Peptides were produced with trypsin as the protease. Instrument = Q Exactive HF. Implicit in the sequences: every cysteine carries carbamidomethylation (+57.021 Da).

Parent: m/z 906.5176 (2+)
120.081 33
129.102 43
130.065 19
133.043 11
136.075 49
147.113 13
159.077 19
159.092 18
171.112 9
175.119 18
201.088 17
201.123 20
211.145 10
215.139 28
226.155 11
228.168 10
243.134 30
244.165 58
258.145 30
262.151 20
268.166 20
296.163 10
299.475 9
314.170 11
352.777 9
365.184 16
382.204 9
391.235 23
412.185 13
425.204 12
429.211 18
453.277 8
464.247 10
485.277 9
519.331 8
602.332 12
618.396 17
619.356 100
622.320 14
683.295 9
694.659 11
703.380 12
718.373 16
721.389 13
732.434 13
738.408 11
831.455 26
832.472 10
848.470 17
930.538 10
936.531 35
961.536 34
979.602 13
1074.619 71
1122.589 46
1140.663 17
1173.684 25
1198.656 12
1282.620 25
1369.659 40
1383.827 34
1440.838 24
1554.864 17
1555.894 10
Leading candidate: TGVNGPLVILDDVKFPK (confident)
Modified residues: none | Elemental formula: C84H138N20O24 | Calculated monoisotopic mass: 1811.0193 Da | Error: +0.8 ppm | Share of listed intensity explained: 40% | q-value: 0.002 | Neutral mass: 1811.021 Da | Peptide ends: one end was not made by the enzyme | Residues the ladder does not order: T1-G2, P6-L7, L10-D12
Fragment ions:
1074.619 y9
244.165 y2
129.102 y1-18
1383.827 y12
961.536 y8
120.081 immonium F
258.145 b3
1173.684 y10
1440.838 y13
391.235 y3
268.166 internal GPL
159.077 b2
429.211 b5
618.396 y5
622.320 b7-17
721.389 b8-17
147.113 y1
412.185 b5-17
226.155 y2-18
738.408 b8
519.331 y4